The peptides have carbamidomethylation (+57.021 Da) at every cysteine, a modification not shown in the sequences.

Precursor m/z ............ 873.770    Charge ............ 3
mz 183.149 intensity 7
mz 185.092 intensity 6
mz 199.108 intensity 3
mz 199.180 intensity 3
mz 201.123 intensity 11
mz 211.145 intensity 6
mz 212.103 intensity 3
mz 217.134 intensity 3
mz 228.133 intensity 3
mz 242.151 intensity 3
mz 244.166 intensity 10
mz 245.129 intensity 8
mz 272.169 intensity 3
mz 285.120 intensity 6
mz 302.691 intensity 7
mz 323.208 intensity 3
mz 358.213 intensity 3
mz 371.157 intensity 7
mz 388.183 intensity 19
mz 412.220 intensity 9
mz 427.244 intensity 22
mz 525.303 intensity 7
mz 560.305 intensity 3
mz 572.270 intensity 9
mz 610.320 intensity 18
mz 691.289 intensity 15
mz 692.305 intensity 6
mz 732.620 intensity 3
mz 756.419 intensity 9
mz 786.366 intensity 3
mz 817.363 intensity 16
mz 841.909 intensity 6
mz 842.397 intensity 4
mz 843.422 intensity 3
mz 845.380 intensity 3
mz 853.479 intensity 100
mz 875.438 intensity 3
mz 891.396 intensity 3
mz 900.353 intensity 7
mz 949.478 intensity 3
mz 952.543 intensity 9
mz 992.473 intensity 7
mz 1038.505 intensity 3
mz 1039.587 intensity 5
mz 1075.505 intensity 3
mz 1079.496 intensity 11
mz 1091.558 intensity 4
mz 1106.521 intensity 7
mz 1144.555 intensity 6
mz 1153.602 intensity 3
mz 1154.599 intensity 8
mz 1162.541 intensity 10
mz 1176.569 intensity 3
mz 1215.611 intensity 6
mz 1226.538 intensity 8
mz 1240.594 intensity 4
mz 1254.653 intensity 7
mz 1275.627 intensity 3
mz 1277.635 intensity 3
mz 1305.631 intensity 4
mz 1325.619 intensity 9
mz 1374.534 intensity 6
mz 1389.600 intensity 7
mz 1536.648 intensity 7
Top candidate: TVGTALSSSGMTSIATN[+0.9840]SVPPVSSAAPK 0.75 / TVGTALSSSGMTSIATNSVPPVSSAAPK as its M+1 isotope 0.15
The extra dalton could be deamidation or an isotope peak.
Organism: Homo sapiens
Peak annotations under the best match: {"244.166": "y2", "560.305": "y6", "756.419": "y8", "853.479": "y9", "427.244": "y9++", "952.543": "y10", "1039.587": "y11", "1154.599": "y12", "201.123": "b2", "992.473": "b11", "228.133": "y5-H2O++", "412.220": "b5-H2O", "525.303": "b6-H2O", "843.422": "b10-H2O", "1075.505": "b12-H2O", "1162.541": "b13-H2O", "1275.627": "b14-H2O"}

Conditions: Sample from Homo sapiens. Proteolysis was carried out with trypsin. Fragmentation technique: HCD.